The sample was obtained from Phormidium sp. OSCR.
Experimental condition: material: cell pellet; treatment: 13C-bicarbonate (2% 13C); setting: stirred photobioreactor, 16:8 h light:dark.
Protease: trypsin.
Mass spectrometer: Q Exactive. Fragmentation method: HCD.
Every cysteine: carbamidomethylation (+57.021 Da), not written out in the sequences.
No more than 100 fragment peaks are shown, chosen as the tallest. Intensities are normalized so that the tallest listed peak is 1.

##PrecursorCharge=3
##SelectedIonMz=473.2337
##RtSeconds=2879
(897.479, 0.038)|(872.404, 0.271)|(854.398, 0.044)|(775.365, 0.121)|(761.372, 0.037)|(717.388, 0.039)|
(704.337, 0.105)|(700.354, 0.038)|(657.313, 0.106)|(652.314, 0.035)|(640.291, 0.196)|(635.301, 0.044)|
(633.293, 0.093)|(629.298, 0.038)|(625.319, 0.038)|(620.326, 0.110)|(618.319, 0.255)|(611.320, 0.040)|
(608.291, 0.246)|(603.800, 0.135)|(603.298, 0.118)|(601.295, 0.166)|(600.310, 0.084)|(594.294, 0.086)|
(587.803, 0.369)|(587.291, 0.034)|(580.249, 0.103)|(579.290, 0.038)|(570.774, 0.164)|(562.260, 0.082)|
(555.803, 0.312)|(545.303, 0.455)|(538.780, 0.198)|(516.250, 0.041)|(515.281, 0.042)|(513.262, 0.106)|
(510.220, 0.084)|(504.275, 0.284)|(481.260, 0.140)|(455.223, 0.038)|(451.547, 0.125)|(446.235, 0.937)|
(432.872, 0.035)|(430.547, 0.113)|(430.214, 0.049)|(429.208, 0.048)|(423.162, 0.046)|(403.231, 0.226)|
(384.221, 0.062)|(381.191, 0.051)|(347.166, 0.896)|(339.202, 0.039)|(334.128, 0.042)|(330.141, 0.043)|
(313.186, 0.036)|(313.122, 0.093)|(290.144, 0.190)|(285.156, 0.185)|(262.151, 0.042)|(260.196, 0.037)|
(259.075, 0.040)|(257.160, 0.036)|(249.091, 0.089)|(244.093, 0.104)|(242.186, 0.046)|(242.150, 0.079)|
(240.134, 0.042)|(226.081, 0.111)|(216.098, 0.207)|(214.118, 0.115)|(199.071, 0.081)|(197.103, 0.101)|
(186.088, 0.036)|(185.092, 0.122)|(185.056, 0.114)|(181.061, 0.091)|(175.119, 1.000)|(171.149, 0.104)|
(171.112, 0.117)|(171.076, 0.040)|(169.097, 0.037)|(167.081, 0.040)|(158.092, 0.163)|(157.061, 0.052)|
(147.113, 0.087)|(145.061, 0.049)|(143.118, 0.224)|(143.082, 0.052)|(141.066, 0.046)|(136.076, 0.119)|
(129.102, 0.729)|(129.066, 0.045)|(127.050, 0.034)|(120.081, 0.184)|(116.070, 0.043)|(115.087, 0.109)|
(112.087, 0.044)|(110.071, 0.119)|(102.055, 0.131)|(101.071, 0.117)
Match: NEGRPM(+15.99)VNTIDR (confidence 0.99)
Modifications: oxidation on M6 | Theoretical neutral mass: 1416.6780 Da | Backbone bonds with an ion: 7 of 11 | Neutral mass: 1416.679 Da | Cleavage: one end was not made by the enzyme
Peak assignments: 102.055 -> Imm-E, 112.087 -> Imm-R-NH3, 158.092 -> y1-NH3, 175.119 -> y1, 216.098 -> a2, 226.081 -> b2-H2O, 244.093 -> b2, 290.144 -> y2, 403.231 -> y3, 504.275 -> y4, 555.803 -> y10-CH4SO 2+, 579.290 -> y10-NH3 2+, 587.803 -> y10 2+, 600.310 -> y5-H2O, 601.295 -> y5-NH3, 618.319 -> y5, 700.354 -> y6-NH3, 717.388 -> y6, 897.479 -> y8-CH4SO